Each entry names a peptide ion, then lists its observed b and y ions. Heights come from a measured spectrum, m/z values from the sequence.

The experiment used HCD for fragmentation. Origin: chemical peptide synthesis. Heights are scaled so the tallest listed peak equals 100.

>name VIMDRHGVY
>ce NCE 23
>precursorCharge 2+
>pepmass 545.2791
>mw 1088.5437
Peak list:
877.398 100 [y_7]
495.745 33 [y_8^2]
454.742 100 [b_8^2]
439.203 33 [y_7^2]
405.208 17 [b_7^2]
213.160 33 [b_2]
182.081 17 [y_1]

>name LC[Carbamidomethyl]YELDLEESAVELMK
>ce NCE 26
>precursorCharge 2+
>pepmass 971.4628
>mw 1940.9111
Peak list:
1668.804 24 [y_14]
1505.740 24 [y_13]
1376.698 51 [y_12]
1263.614 100 [y_11]
1148.587 55 [y_10]
1035.503 80 [y_9]
914.921 7 [y_15^2]
907.423 27 [b_7]
906.460 51 [y_8]
834.905 11 [y_14^2]
794.339 33 [b_6]
777.417 29 [y_7]
690.385 16 [y_6]
679.312 18 [b_5]
619.348 14 [y_5]
566.228 62 [b_4]
520.280 32 [y_4]
437.185 24 [b_3]
391.237 18 [y_3]
278.153 16 [y_2]
274.122 95 [b_2]
147.113 8 [y_1]

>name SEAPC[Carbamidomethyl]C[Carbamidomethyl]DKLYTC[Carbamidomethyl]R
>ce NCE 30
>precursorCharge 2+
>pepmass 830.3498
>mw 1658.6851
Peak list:
1443.618 2 [y_11]
1372.581 14 [y_10]
1275.528 5 [y_9]
1224.502 2 [b_10]
1115.497 7 [y_8]
1061.439 3 [b_9]
955.467 5 [y_7]
840.440 7 [y_6]
786.834 2 [y_12^2]
722.312 44 [y_11^2]
712.345 7 [y_5]
686.794 100 [y_10^2]
638.268 8 [y_9^2]
599.261 10 [y_4]
436.197 7 [y_3]
335.150 2 [y_2]
288.119 5 [b_3]
217.082 16 [b_2]
175.119 2 [y_1]

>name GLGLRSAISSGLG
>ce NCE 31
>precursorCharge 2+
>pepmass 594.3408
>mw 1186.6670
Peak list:
1017.569 4 [y_11]
999.558 100 [b_11]
942.537 13 [b_10]
855.505 13 [b_9]
847.463 2 [y_9]
768.473 27 [b_8]
655.389 8 [b_7]
556.825 1 [b_12^2]
500.283 8 [b_11^2]
497.319 3 [b_5]
428.256 4 [b_9^2]
420.209 5 [y_5]
384.740 3 [b_8^2]
341.218 1 [b_4]
333.177 5 [y_4]
246.145 7 [y_3]
228.134 3 [b_3]
189.123 25 [y_2]
171.113 18 [b_2]

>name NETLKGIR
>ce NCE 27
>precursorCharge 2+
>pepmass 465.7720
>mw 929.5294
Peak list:
687.451 100 [y_6]
586.404 37 [y_5]
473.319 43 [y_4]
408.751 33 [y_7^2]
345.224 49 [y_3]
345.140 16 [b_3]
344.229 58 [y_6^2]
288.203 7 [y_2]
244.093 45 [b_2]
175.119 23 [y_1]

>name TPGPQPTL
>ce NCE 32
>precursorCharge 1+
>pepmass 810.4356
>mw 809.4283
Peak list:
709.388 45 [y_7]
679.341 8 [b_7]
612.335 15 [y_6]
578.293 4 [b_6]
555.314 15 [y_5]
481.241 37 [b_5]
458.261 4 [y_4]
353.182 5 [b_4]
330.202 100 [y_3]
256.129 5 [b_3]
233.150 16 [y_2]
199.108 28 [b_2]

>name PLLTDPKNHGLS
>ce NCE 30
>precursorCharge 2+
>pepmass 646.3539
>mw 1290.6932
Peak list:
1194.648 8 [y_11]
1081.564 33 [y_10]
1016.552 4 [b_9]
968.480 42 [y_9]
867.432 12 [y_8]
752.405 92 [y_7]
637.356 25 [b_6]
597.828 21 [y_11^2]
593.833 38 [b_11^2]
540.303 42 [b_5]
537.291 25 [b_10^2]
527.257 8 [y_5]
508.780 8 [b_9^2]
425.276 8 [b_4]
413.214 12 [y_4]
324.228 42 [b_3]
211.144 100 [b_2]
110.071 8 [immonium H]
106.050 4 [y_1]

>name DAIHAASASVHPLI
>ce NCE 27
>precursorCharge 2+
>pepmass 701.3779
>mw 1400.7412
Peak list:
1102.600 11 [y_11]
1060.517 56 [b_11]
965.541 41 [y_10]
923.458 10 [b_10]
894.504 33 [y_9]
823.467 17 [y_8]
737.358 8 [b_8]
736.435 8 [y_7]
666.321 6 [b_7]
665.398 8 [y_6]
643.864 8 [y_13^2]
635.831 54 [b_13^2]
608.346 15 [y_12^2]
579.289 35 [b_6]
578.366 2 [y_5]
551.804 100 [y_11^2]
530.762 48 [b_11^2]
508.251 40 [b_5]
479.298 15 [y_4]
437.214 41 [b_4]
342.239 98 [y_3]
300.155 4 [b_3]
245.186 6 [y_2]
187.071 3 [b_2]
132.102 2 [y_1]

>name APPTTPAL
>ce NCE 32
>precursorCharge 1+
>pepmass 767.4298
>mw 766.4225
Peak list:
696.393 86 [y_7]
599.340 16 [y_6]
468.245 79 [b_5]
401.239 41 [y_4]
367.198 17 [b_4]
300.192 88 [y_3]
266.150 16 [b_3]
203.139 12 [y_2]
169.097 100 [b_2]